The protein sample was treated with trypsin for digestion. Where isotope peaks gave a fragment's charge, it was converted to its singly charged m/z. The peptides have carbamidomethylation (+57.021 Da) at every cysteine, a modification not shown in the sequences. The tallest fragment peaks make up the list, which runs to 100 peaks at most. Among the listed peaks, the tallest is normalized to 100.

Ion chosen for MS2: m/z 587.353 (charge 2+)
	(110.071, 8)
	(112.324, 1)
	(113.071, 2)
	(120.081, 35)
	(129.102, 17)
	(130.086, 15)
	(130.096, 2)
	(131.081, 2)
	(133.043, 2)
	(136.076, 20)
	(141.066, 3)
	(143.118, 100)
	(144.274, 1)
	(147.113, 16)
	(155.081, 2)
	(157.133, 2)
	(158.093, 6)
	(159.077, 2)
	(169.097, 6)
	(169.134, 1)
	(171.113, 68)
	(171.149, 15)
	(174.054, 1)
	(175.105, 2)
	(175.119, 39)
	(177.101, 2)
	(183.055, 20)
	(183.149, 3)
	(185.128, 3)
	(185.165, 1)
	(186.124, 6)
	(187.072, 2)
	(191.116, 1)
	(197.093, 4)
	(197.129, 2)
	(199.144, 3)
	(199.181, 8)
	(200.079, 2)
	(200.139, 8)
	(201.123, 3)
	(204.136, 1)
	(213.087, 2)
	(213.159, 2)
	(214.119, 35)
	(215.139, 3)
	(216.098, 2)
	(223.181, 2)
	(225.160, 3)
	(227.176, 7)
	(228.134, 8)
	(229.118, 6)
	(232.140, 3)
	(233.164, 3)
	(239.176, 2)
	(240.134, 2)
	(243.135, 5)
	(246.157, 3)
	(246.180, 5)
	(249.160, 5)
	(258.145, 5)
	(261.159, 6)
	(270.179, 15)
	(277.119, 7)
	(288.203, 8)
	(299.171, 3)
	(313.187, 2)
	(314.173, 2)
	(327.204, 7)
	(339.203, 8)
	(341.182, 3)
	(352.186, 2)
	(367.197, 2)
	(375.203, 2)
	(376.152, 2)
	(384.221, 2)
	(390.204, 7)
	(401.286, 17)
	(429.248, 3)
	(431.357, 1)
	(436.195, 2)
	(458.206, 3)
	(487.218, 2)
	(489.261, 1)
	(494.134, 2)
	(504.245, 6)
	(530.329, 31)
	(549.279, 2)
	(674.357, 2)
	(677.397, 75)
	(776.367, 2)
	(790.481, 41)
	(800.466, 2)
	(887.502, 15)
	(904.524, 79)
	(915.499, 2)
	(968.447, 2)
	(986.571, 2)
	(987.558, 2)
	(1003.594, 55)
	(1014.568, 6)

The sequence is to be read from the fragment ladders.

Given a precursor m/z of 587.353 and a charge of 2+, the neutral mass equals 1172.691 Da.

Starting from water plus a proton (19.018), the y series reads from the C-terminus:
y1 175.119: +156.101 = R
y2 288.203: +113.084 = L/I
y3 401.286: +113.083 = L/I
y4 530.329: +129.043 = E
y5 677.397: +147.068 = F
y6 790.481: +113.084 = L/I
y7 904.524: +114.043 = N
y8 1003.594: +99.070 = V
From the last y ion to the intact peptide (MH+): 170.10 = a gap consistent with A + V, or G + L/I

Start at 1.007 (a proton) and follow the b series from the N-terminus:
b2 171.113: +170.106 = a gap consistent with A + V, or G + L/I
b3 270.179: +99.066 = V
b4 384.221: +114.042 = N

From these steps alone: [gap 170.106]VNLFELLR. L stands for leucine or isoleucine, which have the same mass.

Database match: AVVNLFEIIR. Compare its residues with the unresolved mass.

170.106: AV, 170.106 by calculation
The peptide's calculated mass is 1172.692 Da.

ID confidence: very high, 99%
Marked peaks:
ion	m/z
F immonium	120.081
a2	143.118
y1-NH3	158.093
b2	171.113
int(VV-CO)	171.149
y1	175.119
int(VN-CO)	186.124
int(VV)	199.144
int(II-CO)	199.181
int(NL-CO)	200.139
int(VN)	214.119
int(EI-CO)	215.139
int(II)	227.176
int(NL)	228.134
int(LF-CO)	233.164
int(EI)	243.135
int(LF)	261.159
b3	270.179
int(FE)	277.119
y2	288.203
int(VVN)	313.187
int(VNL)	327.204
y5++	339.203
b4-NH3	367.197
int(NLF)	375.203
b4	384.221
int(LFE)	390.204
y3	401.286
int(NLFE)	504.245
y4	530.329
y5	677.397
y6	790.481
y7-NH3	887.502
y7	904.524
y8-NH3	986.571
y8	1003.594